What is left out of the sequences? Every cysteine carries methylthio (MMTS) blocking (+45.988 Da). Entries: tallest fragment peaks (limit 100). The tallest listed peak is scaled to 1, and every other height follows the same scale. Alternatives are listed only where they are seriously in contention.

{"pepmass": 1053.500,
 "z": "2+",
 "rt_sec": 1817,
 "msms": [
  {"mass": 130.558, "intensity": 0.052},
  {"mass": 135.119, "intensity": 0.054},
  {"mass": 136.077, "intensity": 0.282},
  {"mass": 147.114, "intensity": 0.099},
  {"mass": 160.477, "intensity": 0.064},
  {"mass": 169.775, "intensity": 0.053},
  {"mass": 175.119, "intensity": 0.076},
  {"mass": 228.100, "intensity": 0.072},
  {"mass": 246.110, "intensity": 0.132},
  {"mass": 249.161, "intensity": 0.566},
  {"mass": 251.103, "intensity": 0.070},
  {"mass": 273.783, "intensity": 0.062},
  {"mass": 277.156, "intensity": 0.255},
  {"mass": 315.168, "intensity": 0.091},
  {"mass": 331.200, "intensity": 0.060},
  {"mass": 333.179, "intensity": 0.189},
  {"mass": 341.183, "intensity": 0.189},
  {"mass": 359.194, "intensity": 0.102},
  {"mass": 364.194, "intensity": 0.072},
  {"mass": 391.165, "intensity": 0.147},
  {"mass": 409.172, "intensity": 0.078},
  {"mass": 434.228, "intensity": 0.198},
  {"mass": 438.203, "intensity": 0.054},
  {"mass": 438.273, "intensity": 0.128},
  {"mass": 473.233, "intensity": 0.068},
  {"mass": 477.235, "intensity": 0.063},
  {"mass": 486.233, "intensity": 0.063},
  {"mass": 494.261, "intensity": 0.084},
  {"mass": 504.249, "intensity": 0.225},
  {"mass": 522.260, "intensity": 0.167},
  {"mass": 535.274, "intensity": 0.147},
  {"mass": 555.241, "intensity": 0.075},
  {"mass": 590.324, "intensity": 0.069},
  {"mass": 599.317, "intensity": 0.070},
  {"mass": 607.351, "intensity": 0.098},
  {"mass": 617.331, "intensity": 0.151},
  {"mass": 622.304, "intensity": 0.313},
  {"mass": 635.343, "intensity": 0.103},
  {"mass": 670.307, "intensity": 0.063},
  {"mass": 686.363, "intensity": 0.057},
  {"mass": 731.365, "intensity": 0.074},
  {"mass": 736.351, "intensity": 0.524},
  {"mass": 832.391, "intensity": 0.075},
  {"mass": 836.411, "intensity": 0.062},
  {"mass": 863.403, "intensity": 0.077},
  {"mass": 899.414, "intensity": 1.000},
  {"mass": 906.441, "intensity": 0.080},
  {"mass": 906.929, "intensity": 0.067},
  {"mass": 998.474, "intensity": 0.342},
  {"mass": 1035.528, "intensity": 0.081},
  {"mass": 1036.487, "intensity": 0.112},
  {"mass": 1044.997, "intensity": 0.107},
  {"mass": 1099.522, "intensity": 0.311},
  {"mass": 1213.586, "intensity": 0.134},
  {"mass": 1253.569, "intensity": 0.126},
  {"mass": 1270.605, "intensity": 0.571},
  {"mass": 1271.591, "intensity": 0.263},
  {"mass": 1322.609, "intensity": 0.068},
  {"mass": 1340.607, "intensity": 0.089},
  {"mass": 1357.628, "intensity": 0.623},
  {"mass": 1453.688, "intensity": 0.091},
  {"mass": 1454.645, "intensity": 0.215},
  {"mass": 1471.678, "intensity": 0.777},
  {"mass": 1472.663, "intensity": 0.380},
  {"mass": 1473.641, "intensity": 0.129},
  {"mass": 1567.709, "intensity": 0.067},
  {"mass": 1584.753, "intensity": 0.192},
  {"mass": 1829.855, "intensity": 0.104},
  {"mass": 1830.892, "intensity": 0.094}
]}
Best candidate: IYSGTLNSGNTVYNSTTGEK
How sure: near certain, 99%
Could also be: none
Theoretical neutral mass: 2104.9913 Da; Share of listed intensity explained: 77%; Backbone bonds with an ion: 16 of 19; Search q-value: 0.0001; Source protein: Ribosome-releasing factor 2, mitochondrial (MEF2, P39677); Protein positions: 379-398; Neutral mass: 2104.985 Da
Fragment ions: y1 at 147.114; y3 at 333.179; y4 at 434.228; y5 at 535.274; y6 at 622.304; y7 at 736.351; y8 at 899.414; y9 at 998.474; y10 at 1099.522; y11 at 1213.586; y12 at 1270.605; y13 at 1357.628; y14 at 1471.678; y15 at 1584.753; y18 at 1829.855; b2 at 277.156; b3 at 364.194; b5 at 522.260; b6 at 635.343; b8 at 836.411; y3-H2O at 315.168; y12-NH3 at 1253.569; y13-NH3 at 1340.607; y13-H2O 2+ at 670.307; y14-NH3 at 1454.645; y15-NH3 at 1567.709; y17-NH3 2+ at 863.403; y18-H2O 2+ at 906.441; y18-NH3 2+ at 906.929; b5-H2O at 504.249; b6-H2O at 617.331; b7-H2O at 731.365; a2 at 249.161; a5 at 494.261; a6 at 607.351; p-NH3 2+ at 1044.997; SGT-H2O internal at 228.100; SGT internal at 246.110; YS internal at 251.103; SGTL internal at 359.194; YSGT internal at 409.172; imm Y at 136.077

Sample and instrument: This one is from Saccharomyces cerevisiae. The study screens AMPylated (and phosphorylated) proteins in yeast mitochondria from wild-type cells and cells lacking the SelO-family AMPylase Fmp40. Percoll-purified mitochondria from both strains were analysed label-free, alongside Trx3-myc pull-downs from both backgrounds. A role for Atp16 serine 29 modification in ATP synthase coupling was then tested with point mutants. Conditions of this sample: material: mitochondria; method: Orbitrap Exploris 480, DDA positive mode. enzyme=trypsin.